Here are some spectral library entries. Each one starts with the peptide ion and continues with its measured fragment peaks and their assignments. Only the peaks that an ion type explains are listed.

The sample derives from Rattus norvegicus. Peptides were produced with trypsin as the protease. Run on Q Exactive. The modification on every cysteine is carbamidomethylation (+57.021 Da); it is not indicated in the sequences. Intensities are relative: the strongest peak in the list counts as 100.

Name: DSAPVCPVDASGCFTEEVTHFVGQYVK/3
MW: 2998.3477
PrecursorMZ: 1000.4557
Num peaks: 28
216.097 4 int(ASG)
246.181 4 y2
256.093 11 b3-18
268.166 2 int(APV)
274.103 4 b3
312.155 10 int(PVD)
357.159 35 int(PVC)
371.155 6 b4
409.246 5 y3
470.225 5 b5
472.185 8 int(CPVD)
594.323 14 y5
612.254 3 b6-18
630.256 4 b6
693.390 8 y6
840.462 9 y7
977.517 13 y8
1078.563 10 y9
1257.072 3 y22-17^2
1306.660 4 y11
1536.758 12 y13
1900.887 6 y16
1987.918 22 y17
2058.943 8 y18
2353.091 9 y21-17
2370.117 100 y21
2530.141 45 y22
2726.216 8 y24
Posterior probability: 99%

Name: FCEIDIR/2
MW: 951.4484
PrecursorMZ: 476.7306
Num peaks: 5
86.096 23 imm. L/I
120.081 100 imm. F
288.204 55 y2
516.317 22 y4
645.357 51 y5
Posterior probability: 98%

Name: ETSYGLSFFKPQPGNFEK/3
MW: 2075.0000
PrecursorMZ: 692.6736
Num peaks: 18
147.113 18 y1
203.102 11 a2
213.087 15 b2-18
231.098 6 b2
300.119 20 b3-18
308.124 12 int(SYG)
318.130 7 b3
463.179 12 b4-18
520.204 15 b5-18
898.441 9 y8-18
916.451 100 y8
1044.548 40 y9
1191.616 13 y10
1425.726 53 y12
1538.803 18 y13
1595.817 56 y14
1758.887 17 y15
1845.919 16 y16
Posterior probability: 99%

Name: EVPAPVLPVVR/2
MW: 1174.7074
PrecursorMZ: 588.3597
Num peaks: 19
84.045 6 imm. E-18
86.097 52 imm. L/I
102.055 6 a1
141.102 31 int(PA-28)
169.097 51 int(PA)
175.119 18 y1
197.128 26 int(VP)
201.123 36 a2
211.107 4 b2-18
229.119 6 b2
308.159 7 b3-18
425.779 5 y8^2
470.309 44 y4
478.302 3 int(PAPVL)
583.394 35 y5
682.463 14 y6
779.513 100 y7
850.551 15 y8
947.603 45 y9
Posterior probability: 99%

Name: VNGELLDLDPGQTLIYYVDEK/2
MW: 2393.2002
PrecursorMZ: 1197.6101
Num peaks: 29
172.071 16 int(NG)
197.091 6 b2-17
199.179 6 int(LL-28)
214.118 16 b2
227.176 7 int(LL)
229.118 5 int(LD)
258.144 11 y2-18
271.141 13 b3
276.155 14 y2
283.140 20 int(PGQ)
300.156 13 int(GEL)
301.115 20 int(NGE)
327.136 7 int(YY)
342.203 9 int(LLD)
383.157 9 b4-17
384.187 9 int(PGQT)
391.184 19 y3
400.182 11 b4
414.197 27 int(NGEL)
457.232 8 int(LDLD)
490.253 13 y4
496.243 8 b5-17
497.269 10 int(PGQTL)
513.267 7 b5
610.354 15 int(PGQTLI)
653.315 23 y5
816.380 49 y6
929.455 16 y7
1425.719 100 y12
Posterior probability: 99%

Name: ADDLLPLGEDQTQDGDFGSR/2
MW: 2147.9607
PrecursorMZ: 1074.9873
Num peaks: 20
183.149 6 int(LP-28)
187.071 3 b2
201.124 4 int(DL-28)
211.144 3 int(LP)
229.118 5 int(DL)
302.098 47 b3
319.173 3 y3
344.146 4 int(DDL)
387.186 14 a4
415.182 24 b4
466.239 23 y4
512.236 3 int(PLGED)
638.285 22 y6
754.323 4 y14-17^2
982.417 4 y9
1093.456 4 y10-17
1110.480 12 y10
1225.503 4 y11
1411.571 20 y13
1621.708 100 y15
Posterior probability: 99%